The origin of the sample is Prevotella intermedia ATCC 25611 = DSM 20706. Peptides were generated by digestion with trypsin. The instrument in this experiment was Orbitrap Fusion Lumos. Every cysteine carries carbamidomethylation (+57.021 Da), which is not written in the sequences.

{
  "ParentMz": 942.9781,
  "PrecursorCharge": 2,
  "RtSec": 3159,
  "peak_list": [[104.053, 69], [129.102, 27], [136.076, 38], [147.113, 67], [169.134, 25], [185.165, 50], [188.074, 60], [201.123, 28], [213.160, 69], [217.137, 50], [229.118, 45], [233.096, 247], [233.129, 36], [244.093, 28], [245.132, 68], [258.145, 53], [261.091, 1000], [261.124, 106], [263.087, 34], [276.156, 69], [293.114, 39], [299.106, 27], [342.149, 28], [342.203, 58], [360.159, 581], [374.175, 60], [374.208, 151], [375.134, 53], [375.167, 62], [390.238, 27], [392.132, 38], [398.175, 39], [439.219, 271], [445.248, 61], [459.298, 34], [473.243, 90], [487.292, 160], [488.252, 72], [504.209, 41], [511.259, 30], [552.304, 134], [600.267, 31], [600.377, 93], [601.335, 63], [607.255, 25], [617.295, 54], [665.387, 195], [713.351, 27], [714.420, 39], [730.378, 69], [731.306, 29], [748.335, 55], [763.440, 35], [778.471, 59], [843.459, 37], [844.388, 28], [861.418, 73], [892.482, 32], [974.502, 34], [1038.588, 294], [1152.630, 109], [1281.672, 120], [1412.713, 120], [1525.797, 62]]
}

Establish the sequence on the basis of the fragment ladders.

Precursor (2+) at m/z 942.9781: neutral mass 1883.942 Da.

y series, reading in from the C-terminus, initial value water plus a proton (19.018):
y1 147.113: +128.095 = K
y2 276.156: +129.043 = E
y3 439.219: +163.063 = Y
y4 552.304: +113.085 = L/I
y5 665.387: +113.083 = L/I
y6 778.471: +113.084 = L/I
y8 1038.588: +260.117 = a gap consistent with L/I + M(+15.99), or P + Y
y9 1152.630: +114.042 = N
y10 1281.672: +129.042 = E
y11 1412.713: +131.041 = M
y12 1525.797: +113.084 = L/I
Step from the last y ion to MH+: 359.15 = a gap of unknown composition

For the b series, read from the N-terminus and start from a proton (1.007):
b2 261.091: +260.084 = a gap consistent with E + M
b3 360.159: +99.068 = V
b4 473.243: +113.084 = L/I

Combined: <260.084>VLMEN<260.117>LLLYEK. These steps give only the mass of each gap. L = Leu or Ile.

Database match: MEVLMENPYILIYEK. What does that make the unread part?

260.084: ME, 260.083 by calculation
260.117: PY, 260.116 by calculation
Peptide mass: 1883.941 Da (calculated).

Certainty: high, 99%
Annotation: y1 = 147.113 | y2 = 276.156 | y3 = 439.219 | y4 = 552.304 | y5 = 665.387 | y6 = 778.471 | y8 = 1038.588 | y9 = 1152.630 | y10 = 1281.672 | y11 = 1412.713 | y12 = 1525.797 | b2 = 261.091 | b3 = 360.159 | b4 = 473.243 | y1-H2O = 129.102 | y2-H2O = 258.145 | b3-H2O = 342.149 | a2 = 233.096 | a4 = 445.248 | int VL-CO = 185.165 | int EV-CO = 201.123 | int VL = 213.160 | int LM-CO = 217.137 | int EV = 229.118 | int PY-CO = 233.129 | int EN = 244.093 | int LM = 245.132 | int PY = 261.124 | int YE = 293.114 | int EVL = 342.203 | int LME = 374.175 | int PYI = 374.208 | int MEN = 375.134 | int NPY = 375.167 | int YIL = 390.238 | int PYIL = 487.292 | int NPYI = 488.252 | int ENPY = 504.209 | int PYILI = 600.377 | int PYILIY = 763.440 | Imm-M = 104.053 | Imm-Y = 136.076